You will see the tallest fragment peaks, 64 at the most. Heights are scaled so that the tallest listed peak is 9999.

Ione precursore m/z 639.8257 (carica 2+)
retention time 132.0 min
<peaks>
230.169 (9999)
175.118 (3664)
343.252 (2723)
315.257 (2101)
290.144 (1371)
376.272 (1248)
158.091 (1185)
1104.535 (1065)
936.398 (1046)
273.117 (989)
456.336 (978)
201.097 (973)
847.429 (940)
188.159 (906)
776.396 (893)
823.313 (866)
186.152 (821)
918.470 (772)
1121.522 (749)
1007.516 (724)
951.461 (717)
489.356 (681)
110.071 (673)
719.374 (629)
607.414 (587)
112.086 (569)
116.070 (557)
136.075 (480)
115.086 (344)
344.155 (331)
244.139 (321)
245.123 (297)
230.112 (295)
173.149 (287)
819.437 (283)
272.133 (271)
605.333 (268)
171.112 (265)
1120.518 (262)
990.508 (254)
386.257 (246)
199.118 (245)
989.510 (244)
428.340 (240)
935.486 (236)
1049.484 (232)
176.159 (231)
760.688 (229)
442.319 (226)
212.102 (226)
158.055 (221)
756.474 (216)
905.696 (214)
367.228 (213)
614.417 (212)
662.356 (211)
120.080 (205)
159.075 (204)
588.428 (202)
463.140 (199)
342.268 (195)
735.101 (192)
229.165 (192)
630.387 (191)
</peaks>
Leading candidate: (tmt)-LLC(mmts)GGGAAADR, near certain, 99%
Formula: C49[13C]4H92N15[15N]O16S2
Calculated monoisotopic mass: 1277.6423 Da
Mass error: -4.3 ppm
Share of listed intensity explained: 67%
Precursor neutral mass: 1277.637 Da
Matched peaks:
175.118: y_1
290.144: y_2
823.313: y_9
936.398: y_10
343.252: b_1
456.336: b_2
605.333: b_3
662.356: b_4
719.374: b_5
776.396: b_6
847.429: b_7
918.470: b_8
989.510: b_9
1104.535: b_10
158.091: y_1-17
272.133: y_2-18
273.117: y_2-17
344.155: y_3-17
315.257: a_1
428.340: a_2
819.437: a_7
112.086: immonium R-17
230.169: tag ion
990.508: b_9+i

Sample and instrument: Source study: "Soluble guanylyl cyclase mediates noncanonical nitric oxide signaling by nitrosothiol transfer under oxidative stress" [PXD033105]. The study's record names Mus musculus and Rattus norvegicus. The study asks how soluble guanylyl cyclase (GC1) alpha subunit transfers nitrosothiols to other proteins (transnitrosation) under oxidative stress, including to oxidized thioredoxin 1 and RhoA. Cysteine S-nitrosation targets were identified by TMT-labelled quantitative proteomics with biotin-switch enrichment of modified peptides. Protein digestion was performed with trypsin. Instrument | Q Exactive HF.